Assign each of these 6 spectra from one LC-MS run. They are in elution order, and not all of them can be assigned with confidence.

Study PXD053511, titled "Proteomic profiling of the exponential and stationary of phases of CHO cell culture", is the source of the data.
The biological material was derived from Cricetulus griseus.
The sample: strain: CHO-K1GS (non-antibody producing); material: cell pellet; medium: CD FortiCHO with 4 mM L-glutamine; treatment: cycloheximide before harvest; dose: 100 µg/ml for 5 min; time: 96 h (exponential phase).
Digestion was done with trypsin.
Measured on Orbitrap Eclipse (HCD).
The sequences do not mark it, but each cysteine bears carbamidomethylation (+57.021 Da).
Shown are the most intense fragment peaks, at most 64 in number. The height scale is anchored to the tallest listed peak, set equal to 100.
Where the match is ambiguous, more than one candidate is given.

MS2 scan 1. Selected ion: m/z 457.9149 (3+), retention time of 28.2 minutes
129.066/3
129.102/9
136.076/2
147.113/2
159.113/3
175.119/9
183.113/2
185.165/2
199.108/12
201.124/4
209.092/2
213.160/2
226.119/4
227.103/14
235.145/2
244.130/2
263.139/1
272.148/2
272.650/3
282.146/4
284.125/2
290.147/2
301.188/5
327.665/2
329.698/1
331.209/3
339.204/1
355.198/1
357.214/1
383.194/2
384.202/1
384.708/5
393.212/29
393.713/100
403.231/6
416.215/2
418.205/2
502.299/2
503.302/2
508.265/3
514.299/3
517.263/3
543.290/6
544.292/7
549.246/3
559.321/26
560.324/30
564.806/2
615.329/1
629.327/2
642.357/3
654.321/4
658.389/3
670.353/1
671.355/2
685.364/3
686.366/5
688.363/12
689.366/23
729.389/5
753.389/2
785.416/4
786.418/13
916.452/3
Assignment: DKLVYVHTN[Deamidated]GPK (very likely)
Formula: C62H98N16O19
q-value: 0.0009
Order not fixed by the main ion series: D1-K2, G10-P11
Peak annotations: 129.102 (y1-18) | 136.076 (Y immonium) | 147.113 (y1) | 226.119 (b2-18) | 227.103 (b2-17) | 244.130 (b2) | 301.188 (y3) | 327.665 (y6^2+) | 339.204 (b3-18) | 357.214 (b3) | 416.215 (y4) | 508.265 (y9^2+) | 517.263 (y5) | 564.806 (y10^2+) | 654.321 (y6) | 686.366 (precursor^2+) | 753.389 (y7) | 916.452 (y8)

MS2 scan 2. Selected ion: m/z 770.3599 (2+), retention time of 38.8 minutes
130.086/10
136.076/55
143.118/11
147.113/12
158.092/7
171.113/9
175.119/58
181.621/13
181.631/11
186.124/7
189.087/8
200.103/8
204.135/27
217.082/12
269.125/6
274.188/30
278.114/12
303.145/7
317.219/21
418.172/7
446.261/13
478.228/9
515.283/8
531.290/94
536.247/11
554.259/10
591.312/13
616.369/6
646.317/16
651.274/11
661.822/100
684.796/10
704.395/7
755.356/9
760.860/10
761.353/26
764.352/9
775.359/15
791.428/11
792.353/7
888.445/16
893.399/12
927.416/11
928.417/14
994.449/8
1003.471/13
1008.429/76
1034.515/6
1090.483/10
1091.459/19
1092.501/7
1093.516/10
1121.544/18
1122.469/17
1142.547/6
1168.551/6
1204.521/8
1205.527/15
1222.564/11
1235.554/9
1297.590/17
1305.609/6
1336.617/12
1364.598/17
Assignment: SEYRDLEDGGLER isolated at M+1 (near certain)
Formula: C63H99N19O26
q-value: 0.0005
Order not fixed by the main ion series: S1-E2, Y3-R4
Peak annotations: 136.076 (Y immonium) | 143.118 (int. GL-28) | 158.092 (y1-17) | 171.113 (int. GL) | 175.119 (y1) | 189.087 (a2) | 217.082 (b2) | 531.290 (y5) | 536.247 (b4) | 646.317 (y6) | 651.274 (b5) | 661.822 (y11^2+) | 760.860 (precursor-18^2+) | 761.353 (precursor-17^2+) | 764.352 (b6) | 775.359 (y7) | 888.445 (y8) | 893.399 (b7) | 1003.471 (y9) | 1008.429 (b8) | 1122.469 (b10) | 1142.547 (y10-17) | 1235.554 (b11) | 1305.609 (y11-17) | 1364.598 (b12)

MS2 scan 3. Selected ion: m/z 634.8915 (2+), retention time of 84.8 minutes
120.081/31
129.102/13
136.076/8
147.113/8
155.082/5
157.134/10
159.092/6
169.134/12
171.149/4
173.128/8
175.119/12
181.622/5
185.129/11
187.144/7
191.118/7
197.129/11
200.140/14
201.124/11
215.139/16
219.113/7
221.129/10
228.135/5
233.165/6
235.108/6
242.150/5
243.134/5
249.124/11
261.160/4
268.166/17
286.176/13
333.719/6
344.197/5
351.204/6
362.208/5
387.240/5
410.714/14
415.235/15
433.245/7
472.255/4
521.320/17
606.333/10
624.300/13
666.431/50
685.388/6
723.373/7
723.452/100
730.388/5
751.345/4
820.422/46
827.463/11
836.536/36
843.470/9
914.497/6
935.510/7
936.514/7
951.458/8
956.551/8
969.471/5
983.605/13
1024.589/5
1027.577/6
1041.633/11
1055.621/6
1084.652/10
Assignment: ALTFLGPPVVVR (near certain)
Formula: C61H101N15O14
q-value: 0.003
Cleavage: one end was not made by the enzyme
Order not fixed by the main ion series: A1-L2, P7-V11
Peak annotations: 120.081 (F immonium) | 155.082 (int. GP) | 157.134 (a2) | 169.134 (int. PV-28) | 175.119 (y1) | 185.129 (b2) | 187.144 (int. LT-28) | 197.129 (int. PV) | 215.139 (int. LT) | 221.129 (int. TF-28) | 233.165 (int. FL-28) | 249.124 (int. TF) | 261.160 (int. FL) | 268.166 (b3-18) | 286.176 (b3) | 333.719 (y6^2+) | 344.197 (int. LTF-18) | 351.204 (int. GPPV) | 362.208 (int. LTF) | 415.235 (b4-18) | 433.245 (b4) | 666.431 (y6) | 723.452 (y7) | 836.536 (y8) | 983.605 (y9) | 1084.652 (y10)

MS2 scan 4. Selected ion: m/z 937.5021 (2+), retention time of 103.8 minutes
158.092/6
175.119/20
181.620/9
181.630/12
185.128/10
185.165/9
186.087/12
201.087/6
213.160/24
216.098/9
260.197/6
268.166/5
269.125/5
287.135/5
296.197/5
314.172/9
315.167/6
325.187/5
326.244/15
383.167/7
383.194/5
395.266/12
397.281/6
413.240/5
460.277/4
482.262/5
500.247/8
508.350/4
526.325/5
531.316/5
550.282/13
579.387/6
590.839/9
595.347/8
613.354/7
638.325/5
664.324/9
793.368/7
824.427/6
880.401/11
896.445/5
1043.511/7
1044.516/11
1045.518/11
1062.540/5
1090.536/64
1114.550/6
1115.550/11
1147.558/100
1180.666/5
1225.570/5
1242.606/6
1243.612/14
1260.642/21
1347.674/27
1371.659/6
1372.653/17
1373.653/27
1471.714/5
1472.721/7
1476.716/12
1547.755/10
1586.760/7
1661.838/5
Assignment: LVLAESLGPLSENPFMR isolated at M+1 (near certain)
Formula: C84H137N21O25S
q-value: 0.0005
Order not fixed by the main ion series: L1-V2, P9-L10, P14-M16
Peak annotations: 158.092 (y1-17) | 175.119 (y1) | 185.128 (int. LA) | 185.165 (a2) | 201.087 (int. AE) | 213.160 (b2) | 268.166 (int. LGP) | 314.172 (int. LAE) | 326.244 (b3) | 397.281 (b4) | 413.240 (int. VLAE) | 526.325 (b5) | 550.282 (y4) | 595.347 (b6-18) | 613.354 (b6) | 664.324 (y5) | 793.368 (y6) | 880.401 (y7) | 1090.536 (y9) | 1147.558 (y10) | 1243.612 (y11-17) | 1260.642 (y11) | 1347.674 (y12) | 1476.716 (y13) | 1547.755 (y14)

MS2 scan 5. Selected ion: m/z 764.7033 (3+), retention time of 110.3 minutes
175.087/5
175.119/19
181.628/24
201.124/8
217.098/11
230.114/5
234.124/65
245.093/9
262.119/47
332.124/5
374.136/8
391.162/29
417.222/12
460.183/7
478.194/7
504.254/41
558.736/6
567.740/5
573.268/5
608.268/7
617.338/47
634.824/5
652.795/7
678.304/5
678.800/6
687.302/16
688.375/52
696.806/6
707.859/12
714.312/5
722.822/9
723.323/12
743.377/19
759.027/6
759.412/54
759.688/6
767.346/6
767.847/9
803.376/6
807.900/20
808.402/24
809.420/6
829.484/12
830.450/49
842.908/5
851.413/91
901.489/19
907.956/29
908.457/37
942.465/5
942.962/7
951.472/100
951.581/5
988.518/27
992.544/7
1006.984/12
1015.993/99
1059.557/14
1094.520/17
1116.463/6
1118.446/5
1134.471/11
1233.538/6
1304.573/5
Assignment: no confident match

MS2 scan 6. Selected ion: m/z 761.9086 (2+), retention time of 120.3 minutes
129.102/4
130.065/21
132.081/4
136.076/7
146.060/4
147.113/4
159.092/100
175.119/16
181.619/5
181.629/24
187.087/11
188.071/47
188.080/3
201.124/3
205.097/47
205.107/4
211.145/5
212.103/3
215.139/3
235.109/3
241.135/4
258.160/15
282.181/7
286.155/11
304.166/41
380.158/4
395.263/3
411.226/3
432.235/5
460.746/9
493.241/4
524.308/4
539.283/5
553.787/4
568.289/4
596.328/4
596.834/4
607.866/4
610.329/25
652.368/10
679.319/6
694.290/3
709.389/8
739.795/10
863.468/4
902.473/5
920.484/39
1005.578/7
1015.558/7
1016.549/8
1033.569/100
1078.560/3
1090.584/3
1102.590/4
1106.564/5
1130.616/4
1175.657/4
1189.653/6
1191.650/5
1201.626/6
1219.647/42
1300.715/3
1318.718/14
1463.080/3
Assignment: LPALEQGPGGLWVW (near certain)
Formula: C74H107N17O18
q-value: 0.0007
Cleavage: one end was not made by the enzyme
Order not fixed by the main ion series: L1-P2, P8-G9
Peak annotations: 159.092 (W immonium) | 187.087 (y1-18) | 205.097 (y1) | 211.145 (b2) | 212.103 (int. GPG) | 282.181 (b3) | 286.155 (y2-18) | 304.166 (y2) | 395.263 (b4) | 411.226 (int. PALE) | 524.308 (b5) | 539.283 (int. PALEQ) | 652.368 (b6) | 709.389 (b7) | 863.468 (b9) | 902.473 (b10-18) | 920.484 (b10) | 1005.578 (a11) | 1015.558 (b11-18) | 1016.549 (b11-17) | 1033.569 (b11) | 1191.650 (a12) | 1219.647 (b12) | 1300.715 (b13-18) | 1318.718 (b13)